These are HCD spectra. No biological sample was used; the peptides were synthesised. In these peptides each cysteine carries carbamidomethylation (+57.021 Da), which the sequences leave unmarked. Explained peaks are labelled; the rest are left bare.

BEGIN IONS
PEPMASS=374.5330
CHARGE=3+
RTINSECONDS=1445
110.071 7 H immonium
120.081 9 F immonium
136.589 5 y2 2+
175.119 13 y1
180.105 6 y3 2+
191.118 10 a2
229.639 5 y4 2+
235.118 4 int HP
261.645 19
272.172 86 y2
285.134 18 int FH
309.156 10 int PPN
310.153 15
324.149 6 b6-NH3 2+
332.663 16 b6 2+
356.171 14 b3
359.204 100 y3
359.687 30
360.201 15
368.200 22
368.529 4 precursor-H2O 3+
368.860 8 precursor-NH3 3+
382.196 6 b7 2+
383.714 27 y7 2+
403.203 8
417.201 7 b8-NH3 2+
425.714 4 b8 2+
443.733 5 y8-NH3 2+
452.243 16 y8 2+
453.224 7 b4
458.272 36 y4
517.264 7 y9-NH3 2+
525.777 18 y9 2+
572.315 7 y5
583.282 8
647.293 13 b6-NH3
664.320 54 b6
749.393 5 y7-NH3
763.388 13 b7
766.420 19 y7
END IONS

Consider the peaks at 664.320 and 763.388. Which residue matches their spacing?
Peak-to-peak difference 99.068; matches valine (V), residue mass 99.068.

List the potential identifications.
AFHPPNVSPR, secure